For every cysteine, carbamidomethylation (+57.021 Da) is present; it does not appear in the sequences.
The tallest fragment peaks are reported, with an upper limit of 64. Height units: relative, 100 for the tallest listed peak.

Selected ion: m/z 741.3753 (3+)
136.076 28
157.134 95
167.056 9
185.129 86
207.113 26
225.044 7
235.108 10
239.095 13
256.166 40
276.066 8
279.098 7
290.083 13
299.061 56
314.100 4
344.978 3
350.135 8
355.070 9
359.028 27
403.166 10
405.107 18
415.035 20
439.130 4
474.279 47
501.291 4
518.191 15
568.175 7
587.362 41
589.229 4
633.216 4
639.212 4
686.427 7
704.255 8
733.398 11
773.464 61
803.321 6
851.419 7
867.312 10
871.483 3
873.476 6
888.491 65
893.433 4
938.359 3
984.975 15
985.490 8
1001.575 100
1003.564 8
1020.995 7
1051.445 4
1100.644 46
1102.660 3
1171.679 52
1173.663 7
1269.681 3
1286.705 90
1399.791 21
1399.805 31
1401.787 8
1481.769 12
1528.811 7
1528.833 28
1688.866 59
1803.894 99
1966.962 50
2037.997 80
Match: ALAYDCELDAVLDSVIGNRK
Est. probability: 99%
Elemental formula: C95H156N26O33S
Calculated monoisotopic mass: 2221.1049 Da
Explained intensity: 79%
Bonds covered: 15 of 19
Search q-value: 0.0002
From protein: Uncharacterized protein LOC113500689 isoform X1 (LOC113500689, A0A7E5WAZ4)
Protein positions: 515-534
Protein's organism: Trichoplusia ni
Order not shown by the fragments: A1-L2, G17-K20
Identified fragments:
y_4 474.28
y_5 587.36
y_6 686.43
y_7 773.46
y_8 888.49
y_9 1001.58
y_9 2+ 501.29
y_10 1100.64
y_11 1171.68
y_12 1286.71
y_13 1399.79
y_14 1528.83
y_15 1688.87
y_16 1803.89
y_17 1966.96
y_18 2038.00
b_2 185.13
b_3 256.17
b_9 1051.45
y_12-NH3 1269.68
a_2 157.13
internal-AY-CO 207.11
internal-AY 235.11
internal-DC 276.07
internal-YD 279.10
internal-CE 290.08
internal-AYD 350.14
internal-CEL 403.17
internal-DCE 405.11
internal-YDC 439.13
internal-DCEL 518.19
internal-YDCE 568.18
imm Y 136.08

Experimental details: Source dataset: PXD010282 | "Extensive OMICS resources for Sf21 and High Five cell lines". Species in the dataset: Spodoptera frugiperda and Trichoplusia ni. Conditions of this sample: strain: High Five; material: cells; extract: tryptic peptides, high pH reversed-phase prefractionated; method: MaxQuant Andromeda peak list, HCD FTMS. The proteins had been digested by trypsin. Multiply charged fragments may be listed at their singly charged m/z, since the data were charge-deconvoluted.